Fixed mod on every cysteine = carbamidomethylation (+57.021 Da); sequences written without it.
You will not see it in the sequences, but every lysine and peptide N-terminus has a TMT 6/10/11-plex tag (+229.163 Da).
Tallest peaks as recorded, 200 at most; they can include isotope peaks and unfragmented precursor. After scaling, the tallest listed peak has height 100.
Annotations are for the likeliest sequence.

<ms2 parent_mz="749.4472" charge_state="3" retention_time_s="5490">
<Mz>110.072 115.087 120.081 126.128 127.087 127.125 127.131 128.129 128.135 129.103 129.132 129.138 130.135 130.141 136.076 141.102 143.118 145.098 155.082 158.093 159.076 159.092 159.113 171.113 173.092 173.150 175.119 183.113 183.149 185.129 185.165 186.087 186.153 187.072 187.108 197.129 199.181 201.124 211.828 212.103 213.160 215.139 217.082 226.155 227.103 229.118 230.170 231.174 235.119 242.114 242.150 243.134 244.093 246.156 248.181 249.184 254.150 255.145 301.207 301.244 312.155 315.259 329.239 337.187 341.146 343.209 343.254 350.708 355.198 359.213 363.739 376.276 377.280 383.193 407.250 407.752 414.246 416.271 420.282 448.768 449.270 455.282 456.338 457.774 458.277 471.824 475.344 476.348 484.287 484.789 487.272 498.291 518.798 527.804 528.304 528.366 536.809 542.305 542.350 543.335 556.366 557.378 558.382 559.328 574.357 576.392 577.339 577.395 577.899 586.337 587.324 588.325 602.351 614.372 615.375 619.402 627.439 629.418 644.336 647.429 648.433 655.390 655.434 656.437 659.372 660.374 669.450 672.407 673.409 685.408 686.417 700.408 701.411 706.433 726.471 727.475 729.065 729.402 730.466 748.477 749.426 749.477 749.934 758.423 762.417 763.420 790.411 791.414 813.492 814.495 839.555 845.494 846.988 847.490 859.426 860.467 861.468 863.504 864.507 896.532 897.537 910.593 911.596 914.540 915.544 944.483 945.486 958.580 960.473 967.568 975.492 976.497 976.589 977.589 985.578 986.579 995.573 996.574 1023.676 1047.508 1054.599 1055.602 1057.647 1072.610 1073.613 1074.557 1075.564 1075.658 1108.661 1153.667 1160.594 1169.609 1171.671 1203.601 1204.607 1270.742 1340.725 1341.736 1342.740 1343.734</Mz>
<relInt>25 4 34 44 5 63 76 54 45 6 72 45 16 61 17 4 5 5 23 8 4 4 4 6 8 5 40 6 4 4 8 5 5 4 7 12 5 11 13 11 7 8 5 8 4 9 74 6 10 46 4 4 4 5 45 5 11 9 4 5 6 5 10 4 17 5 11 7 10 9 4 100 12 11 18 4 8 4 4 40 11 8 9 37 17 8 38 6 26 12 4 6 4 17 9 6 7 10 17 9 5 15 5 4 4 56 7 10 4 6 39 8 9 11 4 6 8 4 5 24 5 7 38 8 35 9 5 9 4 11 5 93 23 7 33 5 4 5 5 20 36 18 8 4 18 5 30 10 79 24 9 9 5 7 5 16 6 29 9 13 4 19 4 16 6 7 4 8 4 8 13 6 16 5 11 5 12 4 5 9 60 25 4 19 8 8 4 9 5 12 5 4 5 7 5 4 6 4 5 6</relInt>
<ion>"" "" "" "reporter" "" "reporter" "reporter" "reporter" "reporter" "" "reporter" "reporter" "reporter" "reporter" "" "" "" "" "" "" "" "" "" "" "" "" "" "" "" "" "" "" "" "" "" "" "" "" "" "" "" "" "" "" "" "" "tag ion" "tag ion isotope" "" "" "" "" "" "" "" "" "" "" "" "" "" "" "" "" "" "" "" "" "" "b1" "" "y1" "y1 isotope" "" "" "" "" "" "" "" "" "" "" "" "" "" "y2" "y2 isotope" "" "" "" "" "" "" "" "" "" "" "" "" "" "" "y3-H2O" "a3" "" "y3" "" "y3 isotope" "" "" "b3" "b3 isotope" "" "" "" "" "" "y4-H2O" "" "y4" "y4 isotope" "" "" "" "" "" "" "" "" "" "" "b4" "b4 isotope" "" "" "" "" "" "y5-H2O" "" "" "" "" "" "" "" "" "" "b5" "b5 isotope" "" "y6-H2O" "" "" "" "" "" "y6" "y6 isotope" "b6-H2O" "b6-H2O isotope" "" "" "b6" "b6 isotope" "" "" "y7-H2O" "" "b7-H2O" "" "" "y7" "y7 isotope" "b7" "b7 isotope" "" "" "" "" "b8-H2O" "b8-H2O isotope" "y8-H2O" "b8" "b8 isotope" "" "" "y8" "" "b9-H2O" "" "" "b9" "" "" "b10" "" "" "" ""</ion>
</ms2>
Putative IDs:
1) EVEIITASVVLDTATVK - very high, 99%
Molecular formula: C95[13C]8H178N20[15N]2O32; Calculated monoisotopic mass: 2245.3187 Da; Intensity explained: 48%; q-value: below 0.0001; Order not shown by the fragments: V2-E3, D12-T13
Probably co-isolated: GPAFGMPGVEVDGMDVLAVR [z=3] - y1 175.119, b3 455.282, y5 557.378, b4 602.351, b5 659.372, y6 672.407, b6 790.411, y8 860.467, b8 944.483, y9 975.492, y10 1074.557, y11 1203.601

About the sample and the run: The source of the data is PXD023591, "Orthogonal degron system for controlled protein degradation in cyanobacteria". The specimen is from Synechococcus elongatus PCC 7942 = FACHB-805. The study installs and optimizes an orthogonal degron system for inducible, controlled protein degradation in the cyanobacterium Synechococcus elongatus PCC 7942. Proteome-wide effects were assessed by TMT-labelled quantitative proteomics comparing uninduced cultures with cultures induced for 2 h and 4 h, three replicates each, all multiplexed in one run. Proteolytic enzyme: trypsin.